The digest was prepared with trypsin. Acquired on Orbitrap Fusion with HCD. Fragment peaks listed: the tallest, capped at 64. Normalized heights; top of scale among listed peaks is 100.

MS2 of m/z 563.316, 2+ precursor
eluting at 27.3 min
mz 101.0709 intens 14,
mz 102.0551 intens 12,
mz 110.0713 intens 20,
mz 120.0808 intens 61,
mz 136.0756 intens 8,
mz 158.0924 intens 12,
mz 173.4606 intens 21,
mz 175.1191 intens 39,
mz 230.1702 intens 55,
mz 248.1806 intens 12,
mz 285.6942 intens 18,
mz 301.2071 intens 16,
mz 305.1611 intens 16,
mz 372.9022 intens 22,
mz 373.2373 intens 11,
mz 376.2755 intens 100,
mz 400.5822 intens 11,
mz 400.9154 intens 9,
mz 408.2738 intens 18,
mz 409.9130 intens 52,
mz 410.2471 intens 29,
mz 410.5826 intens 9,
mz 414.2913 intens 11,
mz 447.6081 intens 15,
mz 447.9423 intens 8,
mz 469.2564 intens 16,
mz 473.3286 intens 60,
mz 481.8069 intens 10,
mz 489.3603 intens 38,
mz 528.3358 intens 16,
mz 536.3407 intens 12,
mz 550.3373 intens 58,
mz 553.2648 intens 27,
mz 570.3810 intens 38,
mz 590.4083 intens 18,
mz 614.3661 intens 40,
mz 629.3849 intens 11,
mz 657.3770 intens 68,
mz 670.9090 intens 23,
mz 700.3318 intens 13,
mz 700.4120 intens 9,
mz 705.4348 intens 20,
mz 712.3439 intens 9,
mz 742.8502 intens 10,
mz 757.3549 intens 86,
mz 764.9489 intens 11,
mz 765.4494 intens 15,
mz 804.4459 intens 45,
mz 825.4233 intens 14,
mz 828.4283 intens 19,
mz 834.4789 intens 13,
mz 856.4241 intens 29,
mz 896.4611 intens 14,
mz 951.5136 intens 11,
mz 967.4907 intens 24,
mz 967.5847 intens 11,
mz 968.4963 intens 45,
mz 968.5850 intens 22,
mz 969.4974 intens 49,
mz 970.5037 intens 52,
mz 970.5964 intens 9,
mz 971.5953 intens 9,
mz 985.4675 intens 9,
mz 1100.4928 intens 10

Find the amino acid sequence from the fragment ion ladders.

Neutral precursor mass: 1124.617 Da, from m/z 563.316 at charge 2+.

Here is the y series, read from the C-terminus and starting from water plus a proton (19.018):
y1 175.1191: +156.1013 = R
y3 469.2564: +294.1373 = tentatively F + F
y5 712.3439: +243.0875 = perhaps D + Q, or E + N, or G + W (order unknown)
y6 825.4233: +113.0794 = L/I
The gap from the last y ion to the whole peptide (MH+) is 300.20, which corresponds to A with the terminal +229.16

b ladder from the N-terminus, baseline proton = 1.007:
b1 301.2071: +300.1998 = A with the terminal +229.16
b2 414.2913: +113.0842 = L/I
b3 528.3358: +114.0445 = N
b4 657.3770: +129.0412 = E
b5 804.4459: +147.0689 = F
b6 951.5136: +147.0677 = F
(MH+ - H2O) less the final b ion: 156.10 = R

Record: peptide [TMT6plex]-AINEFFR, matched; mass 1124.618 Da, calculated. The steps do not tell L from I, so the letters chosen there are not shown by the ladders.

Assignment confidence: 99%
Interpreted peaks:
657.3770: b4
120.0808: Imm-F
230.1702: intact tag
804.4459: b5
175.1191: y1
528.3358: b3
305.1611: y2-NH3
469.2564: y3
301.2071: b1
825.4233: y6
158.0924: y1-NH3
102.0551: Imm-E
629.3849: a4
951.5136: b6
414.2913: b2
712.3439: y5
Likely also present: [TMT6plex]-YC[Carbamidomethyl]FGVEDTLK[TMT6plex] (3+, m/z 563.97): y1 376.2755, y2 489.3603, b2 553.2648, y3 590.4083, b3 700.3318, y4 705.4348, b4 757.3549, y5 834.4789, b5 856.4241, b6 985.4675, b7 1100.4928